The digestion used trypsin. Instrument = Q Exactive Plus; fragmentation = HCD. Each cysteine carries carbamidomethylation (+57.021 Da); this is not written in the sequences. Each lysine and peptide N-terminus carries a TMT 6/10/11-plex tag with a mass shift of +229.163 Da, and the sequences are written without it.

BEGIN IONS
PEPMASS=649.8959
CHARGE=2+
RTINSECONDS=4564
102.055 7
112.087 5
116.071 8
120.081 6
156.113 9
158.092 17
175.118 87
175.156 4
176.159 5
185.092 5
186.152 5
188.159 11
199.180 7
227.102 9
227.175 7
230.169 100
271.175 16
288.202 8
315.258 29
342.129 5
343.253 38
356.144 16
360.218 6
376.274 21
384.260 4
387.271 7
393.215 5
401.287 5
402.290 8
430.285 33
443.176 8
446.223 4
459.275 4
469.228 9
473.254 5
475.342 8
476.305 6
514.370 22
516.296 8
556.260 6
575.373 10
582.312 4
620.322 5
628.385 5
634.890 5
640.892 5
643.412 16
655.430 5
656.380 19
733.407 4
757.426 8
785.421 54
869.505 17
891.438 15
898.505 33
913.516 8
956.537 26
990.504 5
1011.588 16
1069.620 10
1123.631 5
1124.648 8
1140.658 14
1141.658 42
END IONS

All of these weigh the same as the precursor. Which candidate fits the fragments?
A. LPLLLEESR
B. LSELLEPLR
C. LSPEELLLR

Option C: LSPEELLLR.

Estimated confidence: confident, 99%
Ions assigned:
Imm-E 102.055
Imm-R-17 112.087
y1-17 158.092
y1 175.118
int SP 185.092
int LL-28 199.180
int PE 227.102
int LL 227.175
cleaved tag 230.169
y2-17 271.175
y2 288.202
a1 315.258
b1 343.253
int PEE 356.144
y3-17 384.260
y3 401.287
a2 402.290
b2 430.285
int SPEE 443.176
int PEEL 469.228
y4 514.370
int PEELL 582.312
a4 628.385
precursor-18^2 640.892
y5 643.412
b4 656.380
a5 757.426
b5 785.421
y7 869.505
b6 898.505
y8 956.537
b7 1011.588